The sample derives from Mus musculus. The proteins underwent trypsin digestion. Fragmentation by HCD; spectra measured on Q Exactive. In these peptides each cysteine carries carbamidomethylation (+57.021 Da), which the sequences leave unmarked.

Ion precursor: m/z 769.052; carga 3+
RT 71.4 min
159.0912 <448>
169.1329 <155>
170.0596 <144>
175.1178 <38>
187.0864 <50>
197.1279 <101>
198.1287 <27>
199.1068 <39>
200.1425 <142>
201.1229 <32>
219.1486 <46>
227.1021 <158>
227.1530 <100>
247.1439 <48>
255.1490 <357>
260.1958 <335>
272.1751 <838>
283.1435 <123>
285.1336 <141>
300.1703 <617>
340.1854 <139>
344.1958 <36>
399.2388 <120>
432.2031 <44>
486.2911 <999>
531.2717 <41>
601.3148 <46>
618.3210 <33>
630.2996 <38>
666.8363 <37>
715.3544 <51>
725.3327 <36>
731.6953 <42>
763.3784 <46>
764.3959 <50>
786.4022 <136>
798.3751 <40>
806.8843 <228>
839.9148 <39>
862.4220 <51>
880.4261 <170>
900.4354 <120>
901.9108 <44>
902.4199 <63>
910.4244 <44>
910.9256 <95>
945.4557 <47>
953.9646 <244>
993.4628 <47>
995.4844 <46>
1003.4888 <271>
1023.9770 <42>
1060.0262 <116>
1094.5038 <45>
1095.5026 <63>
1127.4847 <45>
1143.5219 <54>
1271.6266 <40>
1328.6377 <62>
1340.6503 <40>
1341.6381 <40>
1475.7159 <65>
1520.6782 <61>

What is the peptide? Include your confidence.
WLVFFHFGKNENANDPELK
ID confidence: firm, 99%

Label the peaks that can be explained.
159.0912 is imm W | 199.1068 is internal PE-CO | 219.1486 is internal VF-CO | 227.1021 is internal PE | 247.1439 is internal VF | 260.1958 is y2 | 272.1751 is a2 | 285.1336 is internal FH | 300.1703 is b2 | 340.1854 is internal PEL | 399.2388 is b3 | 432.2031 is internal FFH | 486.2911 is y4 | 531.2717 is internal VFFH | 601.3148 is y5 | 715.3544 is y6 | 763.3784 is precursor-NH3+++ | 786.4022 is y7 | 798.3751 is y14-NH3++ | 806.8843 is y14++ | 880.4261 is y15++ | 900.4354 is y8 | 901.9108 is b15-NH3++ | 902.4199 is b15-NH3++ iso1 | 910.4244 is b15++ | 910.9256 is b15++ iso1 | 945.4557 is y16-NH3++ | 953.9646 is y16++ | 1003.4888 is y17++ | 1060.0262 is y18++ | 1143.5219 is y10 | 1271.6266 is y11 | 1328.6377 is y12 | 1475.7159 is y13

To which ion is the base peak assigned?
mz=486.2911; ion=y4; description=the last 4 residues (PELK), charge 1+

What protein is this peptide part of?
DnaJ homolog subfamily C member 10 (Dnajc10, Q9DC23), residues 367 to 385.

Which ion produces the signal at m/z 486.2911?
The peak at m/z 486.2911 comes from y4, that is, the last 4 residues (PELK), charge 1+.

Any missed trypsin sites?
It contains 1, located after K9.